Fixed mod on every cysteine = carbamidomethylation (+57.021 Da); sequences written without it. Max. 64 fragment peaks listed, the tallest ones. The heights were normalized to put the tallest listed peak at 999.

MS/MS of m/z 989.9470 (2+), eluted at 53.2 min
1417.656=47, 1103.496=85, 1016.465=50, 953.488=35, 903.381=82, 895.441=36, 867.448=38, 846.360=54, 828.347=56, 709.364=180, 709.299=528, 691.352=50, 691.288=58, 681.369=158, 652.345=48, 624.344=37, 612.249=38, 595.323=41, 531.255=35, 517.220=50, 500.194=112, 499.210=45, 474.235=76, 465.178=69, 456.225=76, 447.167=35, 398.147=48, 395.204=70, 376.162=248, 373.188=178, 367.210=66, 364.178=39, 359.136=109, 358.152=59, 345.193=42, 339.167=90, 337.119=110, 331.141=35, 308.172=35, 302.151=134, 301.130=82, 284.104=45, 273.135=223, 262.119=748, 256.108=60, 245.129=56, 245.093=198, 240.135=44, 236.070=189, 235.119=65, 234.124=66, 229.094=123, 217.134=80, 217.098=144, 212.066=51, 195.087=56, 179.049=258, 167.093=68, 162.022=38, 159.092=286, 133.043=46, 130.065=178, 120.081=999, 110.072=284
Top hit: FNNWGGSLSLGHPFGATGC, 0.99
Modifications: only the fixed ones | Molecular formula: C88H123N25O26S | Mass error: +0.1 ppm | Intensity explained: 77% | Bonds covered: 13 of 18 | From protein: Trifunctional enzyme subunit beta, mitochondrial (HADHB, P55084) | Residues: 417-435 | Observed mass: 1977.879 Da | Order not fixed by the main ion series: F1-N2, G5-L8, G15-A16
Peak assignments: 110.072 = H immonium, 120.081 = F immonium, 133.043 = C(cam) immonium, 159.092 = W immonium, 167.093 = int GH-CO, 179.049 = y1, 195.087 = int GH, 217.134 = int PF-CO, 229.094 = int NN, 234.124 = a2, 235.119 = int HP, 236.070 = y2, 245.093 = b2-NH3, 245.129 = int PF, 262.119 = b2, 273.135 = int NW-CO, 301.130 = int NW, 302.151 = int PFG, 308.172 = int LGH, 337.119 = y3, 358.152 = b3-H2O, 359.136 = b3-NH3, 373.188 = int PFGA, 376.162 = b3, 395.204 = int SLGH, 447.167 = y5-H2O, 465.178 = y5, 474.235 = int PFGAT, 531.255 = int PFGATG, 612.249 = y6, 691.288 = y7-H2O, 709.299 = y7, 828.347 = y8-H2O, 846.360 = y8, 903.381 = y9, 1016.465 = y10, 1103.496 = y11, 1417.656 = y15

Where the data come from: The sample was prepared from Homo sapiens. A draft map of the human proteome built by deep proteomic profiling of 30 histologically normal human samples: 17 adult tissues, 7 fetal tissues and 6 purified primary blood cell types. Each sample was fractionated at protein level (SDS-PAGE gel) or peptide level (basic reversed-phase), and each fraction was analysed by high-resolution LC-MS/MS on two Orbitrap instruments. Conditions of this sample: clinical group: histologically normal; time: adult; material: monocytes; extract: basic reversed-phase peptide fractionation; method: basic reversed-phase fractionation, LTQ Orbitrap Velos; fraction: 03. Fragmentation was done with HCD.